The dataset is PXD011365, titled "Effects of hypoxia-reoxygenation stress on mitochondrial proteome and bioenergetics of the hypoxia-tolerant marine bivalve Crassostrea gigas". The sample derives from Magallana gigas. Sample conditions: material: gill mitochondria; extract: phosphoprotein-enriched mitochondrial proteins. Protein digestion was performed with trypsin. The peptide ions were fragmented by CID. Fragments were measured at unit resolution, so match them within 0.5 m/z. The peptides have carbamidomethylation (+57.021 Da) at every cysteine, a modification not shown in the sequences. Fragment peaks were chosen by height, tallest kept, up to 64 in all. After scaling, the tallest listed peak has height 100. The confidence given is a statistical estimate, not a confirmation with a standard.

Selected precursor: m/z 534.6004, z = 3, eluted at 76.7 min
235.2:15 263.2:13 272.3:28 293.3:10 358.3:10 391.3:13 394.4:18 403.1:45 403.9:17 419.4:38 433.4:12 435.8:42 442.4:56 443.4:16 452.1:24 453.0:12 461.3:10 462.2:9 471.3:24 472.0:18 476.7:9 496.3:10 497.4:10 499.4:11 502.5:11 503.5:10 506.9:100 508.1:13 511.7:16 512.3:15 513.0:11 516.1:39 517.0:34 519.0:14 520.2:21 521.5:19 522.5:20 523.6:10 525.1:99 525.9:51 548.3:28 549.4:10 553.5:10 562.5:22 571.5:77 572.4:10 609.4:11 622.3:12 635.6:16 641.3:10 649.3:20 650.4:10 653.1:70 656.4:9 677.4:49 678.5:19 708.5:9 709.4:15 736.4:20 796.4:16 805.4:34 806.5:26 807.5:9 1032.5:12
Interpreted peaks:
ion	m/z
y9++	506.9
y10++	571.5
y11++	653.1
y4+	442.4
y7++	403.1
y11+++	435.8
y8++	471.3
y4+ 13C	443.4
b8+	1032.5
b3+	461.3
y6+	641.3
Leading candidate: [-17.0265]-QWYEAHYAKPLGR 99%
Modifications: cyclisation to pyroglutamate on the N-terminus | Calculated mass: 1600.7787 Da | Precursor error: +0.4 ppm | Explained intensity: 31%